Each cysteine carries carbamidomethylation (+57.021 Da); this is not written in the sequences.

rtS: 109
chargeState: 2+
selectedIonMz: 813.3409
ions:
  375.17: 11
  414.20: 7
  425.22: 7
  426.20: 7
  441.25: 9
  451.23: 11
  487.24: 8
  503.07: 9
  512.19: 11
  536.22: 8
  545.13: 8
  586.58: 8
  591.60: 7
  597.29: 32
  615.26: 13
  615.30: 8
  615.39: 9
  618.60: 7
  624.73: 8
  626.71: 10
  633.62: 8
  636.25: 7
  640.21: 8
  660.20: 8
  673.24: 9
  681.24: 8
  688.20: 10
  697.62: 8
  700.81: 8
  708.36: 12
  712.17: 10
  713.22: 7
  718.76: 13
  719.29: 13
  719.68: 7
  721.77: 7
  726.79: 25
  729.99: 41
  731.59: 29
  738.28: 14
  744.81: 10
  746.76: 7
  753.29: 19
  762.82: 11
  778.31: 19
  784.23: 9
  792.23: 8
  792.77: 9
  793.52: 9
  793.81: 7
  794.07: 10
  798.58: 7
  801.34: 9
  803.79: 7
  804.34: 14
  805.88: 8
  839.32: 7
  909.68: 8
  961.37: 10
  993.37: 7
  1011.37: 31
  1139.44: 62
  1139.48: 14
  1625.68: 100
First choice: TANSLQGDTSDNSCR
Assignment confidence: fairly high, 90%
Alternatives: none close
Modifications: only the fixed ones | Formula: C60H100N22O29S | Mass error: -4.6 ppm | Explained intensity: 36% | Backbone bonds with an ion: 6 of 14 | Precursor neutral mass: 1624.667 Da
Assignments:
414.20,int. LQGD
487.24,b5
536.22,y4
597.29,b6-H2O
615.30,b6
738.28,y6
762.82,y14(2+)
804.34,precursor-H2O(2+)
839.32,y7
993.37,y9-H2O
1011.37,y9
1139.44,y10
1625.68,precursor

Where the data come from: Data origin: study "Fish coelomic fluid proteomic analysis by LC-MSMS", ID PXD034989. The enzyme used for digestion was trypsin. MS used: timsTOF Pro.